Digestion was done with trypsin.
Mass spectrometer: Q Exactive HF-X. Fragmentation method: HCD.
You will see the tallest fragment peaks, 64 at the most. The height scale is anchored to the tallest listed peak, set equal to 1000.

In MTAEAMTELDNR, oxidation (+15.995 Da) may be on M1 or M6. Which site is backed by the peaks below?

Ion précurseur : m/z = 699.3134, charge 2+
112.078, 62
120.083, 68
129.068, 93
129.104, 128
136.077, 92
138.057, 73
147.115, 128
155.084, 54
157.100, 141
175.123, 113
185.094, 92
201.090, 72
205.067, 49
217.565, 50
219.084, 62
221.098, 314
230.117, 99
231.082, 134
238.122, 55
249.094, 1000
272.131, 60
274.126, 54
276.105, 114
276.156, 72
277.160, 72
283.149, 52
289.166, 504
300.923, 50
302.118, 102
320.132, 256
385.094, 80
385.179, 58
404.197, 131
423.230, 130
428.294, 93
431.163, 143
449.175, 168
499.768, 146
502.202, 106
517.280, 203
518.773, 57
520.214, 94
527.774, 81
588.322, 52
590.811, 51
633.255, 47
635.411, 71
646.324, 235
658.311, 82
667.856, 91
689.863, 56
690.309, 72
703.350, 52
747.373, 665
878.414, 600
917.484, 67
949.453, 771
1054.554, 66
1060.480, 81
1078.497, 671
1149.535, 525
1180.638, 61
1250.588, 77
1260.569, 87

The observation of b2 at 249.094, y8 at 949.453 and y9 at 1078.497 is consistent with M1 and inconsistent with M6. The answer is M1, corresponding to M(+15.99)TAEAMTELDNR.

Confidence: 99%
Matched peaks: 249.094 (b2), 949.453 (y8), 1078.497 (y9), 747.373 (y6), 878.414 (y7), 1149.535 (y10), 289.166 (y2), 221.098 (a2), 320.132 (b3), 646.324 (y5), 517.280 (y4), 449.175 (b4), 431.163 (b4-H2O), 231.082 (b2-H2O), 404.197 (y3), 175.123 (y1), 502.202 (b5-H2O), 302.118 (b3-H2O), 520.214 (b5), 185.094 (b2-CH4SO), 1060.480 (y9-H2O), 1250.588 (y11), 690.309 (precursor-H2O++), 201.090 (internal AE), 385.179 (b4-CH4SO)